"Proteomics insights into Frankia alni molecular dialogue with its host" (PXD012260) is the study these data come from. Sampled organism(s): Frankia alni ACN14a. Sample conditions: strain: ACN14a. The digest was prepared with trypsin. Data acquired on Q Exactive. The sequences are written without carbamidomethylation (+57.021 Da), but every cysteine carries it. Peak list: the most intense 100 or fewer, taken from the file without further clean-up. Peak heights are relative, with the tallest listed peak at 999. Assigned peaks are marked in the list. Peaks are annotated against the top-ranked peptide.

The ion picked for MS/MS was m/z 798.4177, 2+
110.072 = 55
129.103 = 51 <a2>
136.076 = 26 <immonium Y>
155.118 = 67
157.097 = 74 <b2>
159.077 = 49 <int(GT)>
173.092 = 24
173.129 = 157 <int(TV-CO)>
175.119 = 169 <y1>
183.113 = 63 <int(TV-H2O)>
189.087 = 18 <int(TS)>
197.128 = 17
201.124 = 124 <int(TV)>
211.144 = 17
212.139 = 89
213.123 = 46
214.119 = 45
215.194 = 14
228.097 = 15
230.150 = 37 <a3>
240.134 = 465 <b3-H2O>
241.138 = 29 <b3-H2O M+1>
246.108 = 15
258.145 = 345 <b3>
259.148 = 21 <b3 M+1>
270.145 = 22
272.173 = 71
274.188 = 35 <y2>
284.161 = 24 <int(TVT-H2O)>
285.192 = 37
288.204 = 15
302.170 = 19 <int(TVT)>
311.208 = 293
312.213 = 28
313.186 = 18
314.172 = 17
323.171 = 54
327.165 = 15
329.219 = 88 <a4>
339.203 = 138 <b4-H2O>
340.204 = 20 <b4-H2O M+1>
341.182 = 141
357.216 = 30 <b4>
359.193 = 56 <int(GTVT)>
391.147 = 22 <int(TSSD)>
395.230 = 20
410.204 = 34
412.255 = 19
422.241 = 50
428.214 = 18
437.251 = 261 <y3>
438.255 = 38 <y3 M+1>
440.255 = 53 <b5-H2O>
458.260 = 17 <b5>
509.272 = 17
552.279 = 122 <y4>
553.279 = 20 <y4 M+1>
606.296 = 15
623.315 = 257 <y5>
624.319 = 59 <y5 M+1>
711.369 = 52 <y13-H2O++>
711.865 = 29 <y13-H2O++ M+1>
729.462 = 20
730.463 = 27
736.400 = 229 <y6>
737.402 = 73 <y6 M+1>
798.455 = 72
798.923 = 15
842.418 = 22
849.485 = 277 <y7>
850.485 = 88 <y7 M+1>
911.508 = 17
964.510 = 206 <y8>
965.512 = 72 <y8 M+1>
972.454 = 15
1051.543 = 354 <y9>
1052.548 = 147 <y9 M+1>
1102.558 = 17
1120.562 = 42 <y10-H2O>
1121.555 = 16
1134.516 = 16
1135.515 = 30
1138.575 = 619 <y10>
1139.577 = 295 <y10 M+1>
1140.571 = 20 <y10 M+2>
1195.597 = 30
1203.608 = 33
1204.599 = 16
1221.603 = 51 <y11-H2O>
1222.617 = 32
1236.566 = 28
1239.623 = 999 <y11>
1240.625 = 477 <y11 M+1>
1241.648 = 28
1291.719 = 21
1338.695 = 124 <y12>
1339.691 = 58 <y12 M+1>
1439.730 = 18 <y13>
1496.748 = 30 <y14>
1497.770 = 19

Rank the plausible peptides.
1. VGTVTSSDLLADYVR - very strong

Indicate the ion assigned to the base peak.
The signal at m/z 1239.623 corresponds to y11, namely the last 11 residues (TSSDLLADYVR), charge 1+.